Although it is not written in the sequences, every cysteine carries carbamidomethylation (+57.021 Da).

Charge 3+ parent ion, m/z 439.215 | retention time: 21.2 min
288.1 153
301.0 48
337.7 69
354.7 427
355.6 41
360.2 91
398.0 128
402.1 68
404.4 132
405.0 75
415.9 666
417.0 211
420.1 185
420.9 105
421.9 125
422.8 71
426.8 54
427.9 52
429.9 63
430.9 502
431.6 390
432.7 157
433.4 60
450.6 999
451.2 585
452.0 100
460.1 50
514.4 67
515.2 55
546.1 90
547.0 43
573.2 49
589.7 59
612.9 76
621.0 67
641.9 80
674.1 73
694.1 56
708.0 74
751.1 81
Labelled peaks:
y2	288.1
y4	546.1
y5	674.1
y6 2+	402.1
y7 2+	451.2
y9 2+	589.7
b2	301.0
b3	415.9
b5	641.9
b3-H2O	398.0
y4 isotope	547.0
Peptide: HYDPEKEELR (confidence 99%)
Mods: none | Molecular formula: C57H86N16O20 | Calculated mass: 1314.6204 Da | Explained intensity: 31% | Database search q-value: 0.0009 | Order not fixed by the main ion series: L9-R10

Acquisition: enzyme=trypsin. Ions fragmented via CID. MS2 resolution: low (0.5 m/z tolerance).